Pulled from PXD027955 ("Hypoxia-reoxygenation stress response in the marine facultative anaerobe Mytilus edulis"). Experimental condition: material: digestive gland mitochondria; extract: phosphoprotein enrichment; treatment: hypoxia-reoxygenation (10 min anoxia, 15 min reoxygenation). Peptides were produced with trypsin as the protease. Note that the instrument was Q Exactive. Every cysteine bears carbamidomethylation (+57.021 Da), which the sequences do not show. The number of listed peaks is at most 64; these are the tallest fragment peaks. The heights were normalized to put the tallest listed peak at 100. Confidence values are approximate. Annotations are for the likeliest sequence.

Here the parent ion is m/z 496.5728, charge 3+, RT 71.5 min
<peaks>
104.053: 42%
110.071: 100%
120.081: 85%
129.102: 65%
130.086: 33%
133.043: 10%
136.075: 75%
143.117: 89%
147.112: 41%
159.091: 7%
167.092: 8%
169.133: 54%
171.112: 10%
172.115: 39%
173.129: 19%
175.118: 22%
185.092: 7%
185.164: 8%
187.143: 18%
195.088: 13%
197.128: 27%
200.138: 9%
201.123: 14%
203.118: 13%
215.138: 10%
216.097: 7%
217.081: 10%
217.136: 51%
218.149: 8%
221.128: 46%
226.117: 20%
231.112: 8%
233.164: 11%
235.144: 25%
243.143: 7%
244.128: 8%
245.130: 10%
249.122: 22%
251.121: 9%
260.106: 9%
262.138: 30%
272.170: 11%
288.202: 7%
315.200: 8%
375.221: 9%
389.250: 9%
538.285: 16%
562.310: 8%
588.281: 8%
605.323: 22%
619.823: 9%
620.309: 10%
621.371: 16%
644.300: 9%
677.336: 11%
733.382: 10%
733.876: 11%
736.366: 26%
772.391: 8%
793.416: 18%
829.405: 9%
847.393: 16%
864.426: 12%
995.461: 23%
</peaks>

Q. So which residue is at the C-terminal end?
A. Lysine, symbol K.

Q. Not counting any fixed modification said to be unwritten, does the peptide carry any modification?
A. No.

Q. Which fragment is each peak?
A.
147.112  y1 +K
389.250  y3 +NK
605.323  y5 +SE
736.366  y6 +M
864.426  y7 +Q
995.461  y8 +M
245.130  b2 +ML
129.102  y1-H2O
130.086  y1-NH3
847.393  y7-NH3
217.136  a2
104.053  imm. M
120.081  imm. F

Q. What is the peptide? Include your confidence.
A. MLTFMQMSENKK
Match probability: 99%

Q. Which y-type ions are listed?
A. y1, y3, y5, y6, y7 and y8.

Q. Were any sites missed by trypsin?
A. Yes: after K11 (1 in all).